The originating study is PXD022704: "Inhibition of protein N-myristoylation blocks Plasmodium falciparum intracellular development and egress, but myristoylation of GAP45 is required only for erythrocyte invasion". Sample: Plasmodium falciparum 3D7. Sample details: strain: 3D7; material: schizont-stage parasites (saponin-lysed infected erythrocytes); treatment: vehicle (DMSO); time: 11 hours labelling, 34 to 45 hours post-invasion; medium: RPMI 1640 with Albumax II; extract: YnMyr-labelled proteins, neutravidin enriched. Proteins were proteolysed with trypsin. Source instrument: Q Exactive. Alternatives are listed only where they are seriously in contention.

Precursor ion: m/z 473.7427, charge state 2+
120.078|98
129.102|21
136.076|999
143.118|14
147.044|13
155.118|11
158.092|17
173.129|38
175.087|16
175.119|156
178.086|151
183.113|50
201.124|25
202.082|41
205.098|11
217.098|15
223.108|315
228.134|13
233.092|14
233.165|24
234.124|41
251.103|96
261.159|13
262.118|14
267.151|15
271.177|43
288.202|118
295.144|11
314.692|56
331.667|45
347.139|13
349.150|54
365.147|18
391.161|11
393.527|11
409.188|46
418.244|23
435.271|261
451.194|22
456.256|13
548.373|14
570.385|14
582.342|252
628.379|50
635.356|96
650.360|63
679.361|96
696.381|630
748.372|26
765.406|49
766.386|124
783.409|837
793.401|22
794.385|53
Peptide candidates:
1) YSNFFLR	confident
Mods: none | Calculated mass: 945.4709 Da | Precursor mass error: -0.0 ppm | Matched intensity: 82% | Bond coverage: 6 of 6 | Protein match: Phospholipid scramblase (PLSCR, Q8IJH8) | Position in protein: 210-216 | Measured neutral mass: 945.471 Da
Peak labels:
136.076  imm Y
158.092  y(1)-NH3+
175.119  y(1)+
202.082  internal-SN
223.108  a(2)+
233.092  b(2)-H2O+
233.165  internal-FL-CO
234.124  internal-NF-CO
251.103  b(2)+
261.159  internal-FL
262.118  internal-NF
267.151  internal-FF-CO
271.177  y(2)-NH3+
288.202  y(2)+
295.144  internal-FF
347.139  b(3)-H2O+
349.150  internal-SNF
365.147  b(3)+
409.188  internal-NFF
418.244  y(3)-NH3+
435.271  y(3)+
582.342  y(4)+
679.361  y(5)-NH3+
696.381  y(5)+
765.406  y(6)-H2O+
766.386  y(6)-NH3+
783.409  y(6)+